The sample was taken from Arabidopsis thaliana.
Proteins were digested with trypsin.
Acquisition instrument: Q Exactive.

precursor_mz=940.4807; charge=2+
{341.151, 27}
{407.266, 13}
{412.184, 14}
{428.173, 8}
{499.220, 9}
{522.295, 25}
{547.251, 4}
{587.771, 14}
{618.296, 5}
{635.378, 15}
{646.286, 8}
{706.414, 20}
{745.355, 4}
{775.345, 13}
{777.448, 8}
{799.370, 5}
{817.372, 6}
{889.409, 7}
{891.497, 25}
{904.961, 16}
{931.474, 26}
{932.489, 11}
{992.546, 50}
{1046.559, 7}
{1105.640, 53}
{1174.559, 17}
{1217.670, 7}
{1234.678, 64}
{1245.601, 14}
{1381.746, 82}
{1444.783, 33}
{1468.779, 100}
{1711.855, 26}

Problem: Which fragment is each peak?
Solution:
y3	407.27
b4	412.18
b5	499.22
y4	522.30
y5	635.38
b6	646.29
y6	706.41
y7	777.45
y8	891.50
y16 2+	904.96
prec-H2O 2+	931.47
y9	992.55
y10	1105.64
b11	1174.56
y11	1234.68
y12	1381.75
y13	1468.78
y15	1711.86

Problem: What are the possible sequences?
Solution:
#1 APDQSFELTNAAIDFLK | 99%

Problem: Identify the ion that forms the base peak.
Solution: The peak at m/z 1468.779 comes from y13, that is, the last 13 residues (SFELTNAAIDFLK), charge 1+.

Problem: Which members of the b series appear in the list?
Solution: b4, b5, b6 and b11.

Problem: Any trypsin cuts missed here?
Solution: Missed sites: 0.

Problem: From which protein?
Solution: Mitochondrial Rho GTPase 1 (MIRO1, Q8RXF8), residues 309 to 325; number of other genes with the same peptide: 2.